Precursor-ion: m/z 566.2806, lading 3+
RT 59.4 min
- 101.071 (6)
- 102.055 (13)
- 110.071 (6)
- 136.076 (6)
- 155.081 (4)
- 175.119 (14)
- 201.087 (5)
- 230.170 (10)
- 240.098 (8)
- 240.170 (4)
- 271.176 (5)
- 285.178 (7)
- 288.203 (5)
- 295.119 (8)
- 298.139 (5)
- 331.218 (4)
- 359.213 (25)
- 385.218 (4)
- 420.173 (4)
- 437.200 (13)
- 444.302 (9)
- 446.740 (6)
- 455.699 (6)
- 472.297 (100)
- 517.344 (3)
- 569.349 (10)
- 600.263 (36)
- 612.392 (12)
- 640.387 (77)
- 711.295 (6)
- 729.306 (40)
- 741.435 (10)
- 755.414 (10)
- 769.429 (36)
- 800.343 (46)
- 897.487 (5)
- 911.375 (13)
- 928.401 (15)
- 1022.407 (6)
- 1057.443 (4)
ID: [TMT6plex]-ELPAEQAEYC[Methylthio]IR, confident
Mods: a TMT 6/10/11-plex tag on the N-terminus and methylthio (MMTS) blocking on C10; Calculated mass: 1695.8163 Da; Mass error: +2.1 ppm; Bonds covered: 11 of 11; Source protein: Alpha-actinin-3 (Actn3, O88990); Precursor neutral mass: 1695.820 Da; Stretches of unproven order: none
Ions assigned:
* 101.071 = Imm-Q
* 102.055 = Imm-E
* 136.076 = Imm-Y
* 175.119 = y1
* 201.087 = AE internal
* 230.170 = whole tag
* 271.176 = y2-17
* 288.203 = y2
* 298.139 = PAE internal
* 331.218 = a1
* 359.213 = b1
* 420.173 = y3-17
* 437.200 = y3
* 444.302 = a2
* 455.699 = y7-18^2+
* 472.297 = b2
* 569.349 = b3
* 600.263 = y4
* 612.392 = a4
* 640.387 = b4
* 711.295 = y5-18
* 729.306 = y5
* 741.435 = a5
* 769.429 = b5
* 800.343 = y6
* 897.487 = b6
* 911.375 = y7-17
* 928.401 = y7
* 1057.443 = y8

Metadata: Material from Mus musculus was analysed. The sample: strain: C57BL/6J; material: quadriceps muscle; extract: TiO2 phosphopeptide enrichment (acetyl-lysine flow-through); sex: male; mixed groups: young, aged, aged + Corylin, pooled reference. Protease used: trypsin. Spectra were acquired on Orbitrap Fusion Lumos.